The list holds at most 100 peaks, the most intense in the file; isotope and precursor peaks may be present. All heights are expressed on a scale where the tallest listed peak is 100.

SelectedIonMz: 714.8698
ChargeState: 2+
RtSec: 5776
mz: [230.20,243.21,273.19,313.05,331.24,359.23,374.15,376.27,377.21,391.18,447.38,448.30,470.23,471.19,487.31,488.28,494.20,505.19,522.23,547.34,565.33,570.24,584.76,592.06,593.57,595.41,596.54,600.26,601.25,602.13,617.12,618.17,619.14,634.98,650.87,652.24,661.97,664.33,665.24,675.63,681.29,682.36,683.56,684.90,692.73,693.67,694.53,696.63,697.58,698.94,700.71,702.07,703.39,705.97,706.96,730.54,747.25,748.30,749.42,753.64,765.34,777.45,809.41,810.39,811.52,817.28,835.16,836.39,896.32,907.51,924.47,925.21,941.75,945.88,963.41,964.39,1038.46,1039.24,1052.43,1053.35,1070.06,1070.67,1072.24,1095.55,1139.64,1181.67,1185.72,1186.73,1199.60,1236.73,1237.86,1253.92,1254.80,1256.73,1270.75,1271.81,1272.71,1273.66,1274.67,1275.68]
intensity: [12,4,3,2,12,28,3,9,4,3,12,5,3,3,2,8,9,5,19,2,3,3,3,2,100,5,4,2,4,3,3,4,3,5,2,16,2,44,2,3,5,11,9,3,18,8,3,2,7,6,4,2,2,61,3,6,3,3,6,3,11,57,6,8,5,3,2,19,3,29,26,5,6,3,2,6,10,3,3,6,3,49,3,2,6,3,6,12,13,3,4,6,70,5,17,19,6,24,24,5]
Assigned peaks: y3+ +TDR at 391.18 | y4+ +N at 505.19 | y5+ +F at 652.24 | y6+ +L at 765.34 | y7+ +A at 836.39 | y8+ +A at 907.51 | y9+ +Y at 1070.67 | b1+ +(+229.16)-E at 359.23 | b2+ +Y at 522.23 | b4+ +AA at 664.33 | b5+ +L at 777.45 | b6+ +F at 924.47 | b7+ +N at 1038.46 | b8+ +T at 1139.64 | y2-NH3+ at 273.19 | y4-NH3+ at 488.28 | y9-H2O+ at 1052.43 | a1+ at 331.24 | a2+ at 494.20 | a3+ at 565.33 | a5+ at 749.42 | parent-H2O++ at 705.97 | b4+ 13C at 665.24
Call: (+229.16)-EYAALFNTDR, probability 99%
Modified residues: a TMT 6/10/11-plex tag on the N-terminus
Elemental formula: C61[13C]4H98N15[15N]O20
Mass error: +0.2 ppm
Share of listed intensity explained: 42%
Bond coverage: 8 of 9
Protein match: Ubiquitin-conjugating enzyme e2 d e (PAPYR_8936, A0ABQ8UF62)
Location: 126-135
Protein's organism: Paratrimastix pyriformis

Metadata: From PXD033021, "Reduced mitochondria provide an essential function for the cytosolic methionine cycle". organism=Paratrimastix pyriformis. Digestion was done with trypsin. These are CID spectra acquired on Orbitrap Fusion. MS2 resolution: low (0.5 m/z tolerance).